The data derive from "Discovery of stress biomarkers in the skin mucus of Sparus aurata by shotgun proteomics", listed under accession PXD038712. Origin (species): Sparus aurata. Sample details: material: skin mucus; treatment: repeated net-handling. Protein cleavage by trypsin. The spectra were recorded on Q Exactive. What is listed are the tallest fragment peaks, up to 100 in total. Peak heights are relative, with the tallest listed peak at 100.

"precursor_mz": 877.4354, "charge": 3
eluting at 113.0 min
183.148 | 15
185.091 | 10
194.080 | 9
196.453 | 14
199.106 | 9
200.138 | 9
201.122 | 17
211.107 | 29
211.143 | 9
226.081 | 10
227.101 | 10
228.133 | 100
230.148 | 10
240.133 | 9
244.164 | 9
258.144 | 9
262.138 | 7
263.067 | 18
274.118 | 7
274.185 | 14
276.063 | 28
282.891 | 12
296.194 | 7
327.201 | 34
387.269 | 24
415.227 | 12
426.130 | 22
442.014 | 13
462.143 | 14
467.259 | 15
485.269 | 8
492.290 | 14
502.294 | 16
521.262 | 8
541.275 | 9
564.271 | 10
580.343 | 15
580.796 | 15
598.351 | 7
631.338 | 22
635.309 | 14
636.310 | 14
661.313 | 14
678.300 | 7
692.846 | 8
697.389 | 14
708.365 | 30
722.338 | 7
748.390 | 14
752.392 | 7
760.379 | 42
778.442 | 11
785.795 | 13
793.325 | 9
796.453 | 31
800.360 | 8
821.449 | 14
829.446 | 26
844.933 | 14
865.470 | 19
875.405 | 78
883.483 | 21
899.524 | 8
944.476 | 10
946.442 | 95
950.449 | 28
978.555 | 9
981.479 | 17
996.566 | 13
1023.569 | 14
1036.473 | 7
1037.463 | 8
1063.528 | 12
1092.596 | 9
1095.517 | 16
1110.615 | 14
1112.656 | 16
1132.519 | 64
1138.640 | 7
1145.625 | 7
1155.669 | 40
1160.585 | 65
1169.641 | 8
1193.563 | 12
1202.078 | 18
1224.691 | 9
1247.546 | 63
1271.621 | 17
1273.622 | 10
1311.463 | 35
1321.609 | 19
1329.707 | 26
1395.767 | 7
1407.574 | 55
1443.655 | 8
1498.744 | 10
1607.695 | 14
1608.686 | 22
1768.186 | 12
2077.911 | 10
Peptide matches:
* VQPTKPTTAVSLC(+57.02)DWADEEDIVR, very likely
Mods: carbamidomethylation on C13
Mass error: +5.7 ppm
Share of listed intensity explained: 43%
Backbone bonds with an ion: 13 of 22
Organism: Sparus aurata
Residues the ladder does not order: V1-Q2, P3-V10, V22-R23
Peak identities:
200.138,a2
211.107,b2-NH3
228.133,b2
240.133,int. AVS-H2O
258.144,int. AVS
274.185,y2
327.201,int. PTK
387.269,y3
462.143,int. C(+57.02)DW
485.269,y4-NH3
502.294,y4
631.338,y5
760.379,y6
875.405,y7
946.442,y8
1023.569,b10
1092.596,b11-H2O
1110.615,b11
1132.519,y9
1193.563,y21-NH3++
1202.078,y21++
1247.546,y10
1407.574,y11
1498.744,b14
1607.695,y13
1608.686,y13 M+1